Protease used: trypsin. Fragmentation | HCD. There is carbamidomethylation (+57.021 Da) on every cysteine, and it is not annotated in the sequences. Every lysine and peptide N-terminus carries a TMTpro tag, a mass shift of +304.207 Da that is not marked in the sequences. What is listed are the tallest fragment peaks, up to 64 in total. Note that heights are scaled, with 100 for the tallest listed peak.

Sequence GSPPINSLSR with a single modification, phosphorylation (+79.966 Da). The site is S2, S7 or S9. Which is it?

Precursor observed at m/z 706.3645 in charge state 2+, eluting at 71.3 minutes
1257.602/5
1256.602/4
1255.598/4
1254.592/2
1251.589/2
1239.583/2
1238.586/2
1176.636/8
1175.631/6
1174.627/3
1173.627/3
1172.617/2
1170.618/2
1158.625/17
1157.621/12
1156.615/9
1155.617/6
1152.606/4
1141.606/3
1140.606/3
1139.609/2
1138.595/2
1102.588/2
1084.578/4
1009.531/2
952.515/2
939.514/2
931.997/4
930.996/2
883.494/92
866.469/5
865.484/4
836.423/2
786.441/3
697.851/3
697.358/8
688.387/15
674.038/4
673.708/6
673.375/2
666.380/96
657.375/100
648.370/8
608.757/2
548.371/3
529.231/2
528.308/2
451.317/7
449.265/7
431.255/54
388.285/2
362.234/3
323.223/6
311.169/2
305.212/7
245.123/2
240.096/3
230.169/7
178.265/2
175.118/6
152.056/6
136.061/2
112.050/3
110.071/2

The site of modification is S2; the peptide is GS(ph)PPINSLSR. b2 at 529.231, y7 at 786.441 and y8 at 883.494: consistent with S2, not with S7. The fragment evidence, b2 at 529.231, y7 at 786.441 and y8 at 883.494, agrees with S2 but not with S9.

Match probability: 0.99
Assigned peaks: 657.375 precursor-H3PO4²⁺, 883.494 y8, 431.255 b2-H3PO4, 697.358 precursor-H2O²⁺, 305.212 whole tag, 175.118 y1, 866.469 y8-NH3, 865.484 y8-H2O, 697.851 precursor-NH3²⁺, 786.441 y7, 362.234 b1, 529.231 b2, 952.515 y9-H3PO4, 836.423 b5, 528.308 b3-H3PO4, 939.514 b7-H3PO4, 245.123 y2-NH3